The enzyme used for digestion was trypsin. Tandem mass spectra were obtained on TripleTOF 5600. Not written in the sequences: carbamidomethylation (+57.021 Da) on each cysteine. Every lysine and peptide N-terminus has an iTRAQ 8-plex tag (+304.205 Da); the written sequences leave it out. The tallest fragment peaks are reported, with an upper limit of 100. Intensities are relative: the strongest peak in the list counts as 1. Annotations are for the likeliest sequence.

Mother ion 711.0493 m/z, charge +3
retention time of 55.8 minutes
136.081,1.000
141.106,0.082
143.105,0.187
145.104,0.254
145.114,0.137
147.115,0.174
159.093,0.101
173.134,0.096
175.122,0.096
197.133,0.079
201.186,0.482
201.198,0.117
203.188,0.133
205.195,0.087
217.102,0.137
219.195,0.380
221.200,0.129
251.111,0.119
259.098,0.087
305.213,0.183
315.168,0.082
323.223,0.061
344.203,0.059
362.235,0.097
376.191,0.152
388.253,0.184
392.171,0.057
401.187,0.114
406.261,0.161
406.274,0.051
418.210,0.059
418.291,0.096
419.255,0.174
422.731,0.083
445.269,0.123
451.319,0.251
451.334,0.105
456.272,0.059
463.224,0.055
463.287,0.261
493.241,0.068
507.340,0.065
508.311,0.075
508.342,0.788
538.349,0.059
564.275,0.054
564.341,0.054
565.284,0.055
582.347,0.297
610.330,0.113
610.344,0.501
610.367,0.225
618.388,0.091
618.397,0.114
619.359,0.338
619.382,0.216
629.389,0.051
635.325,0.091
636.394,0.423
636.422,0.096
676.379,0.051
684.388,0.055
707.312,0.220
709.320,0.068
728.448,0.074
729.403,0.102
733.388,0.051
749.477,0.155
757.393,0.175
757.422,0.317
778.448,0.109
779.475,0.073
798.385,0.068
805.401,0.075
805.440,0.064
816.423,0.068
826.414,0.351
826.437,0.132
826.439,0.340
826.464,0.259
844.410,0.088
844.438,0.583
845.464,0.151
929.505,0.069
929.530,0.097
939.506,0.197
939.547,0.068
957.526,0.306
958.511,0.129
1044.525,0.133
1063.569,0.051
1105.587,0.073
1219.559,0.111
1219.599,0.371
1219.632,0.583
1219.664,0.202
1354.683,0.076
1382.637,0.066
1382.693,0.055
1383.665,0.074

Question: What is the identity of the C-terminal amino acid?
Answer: Lysine, K.

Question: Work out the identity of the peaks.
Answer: {"305.21": "tag ion", "406.26": "b1", "445.27": "b2-H2O", "451.32": "y1", "463.29": "b2", "508.34": "y2", "582.35": "a3", "610.34": "b3", "618.39": "y3-H2O", "619.38": "y3-NH3", "636.39": "y3", "749.48": "y4", "757.42": "b4", "826.44": "y11-NH3^2+", "826.44": "b5-H2O", "844.44": "b5", "939.51": "b6-H2O", "957.53": "b6", "1219.63": "b8", "1382.69": "b9"}

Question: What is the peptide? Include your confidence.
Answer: TGFFSLFDYIQGK
ID confidence: 0.99

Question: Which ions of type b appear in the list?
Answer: b1, b2, b3, b4, b5, b6, b8 and b9.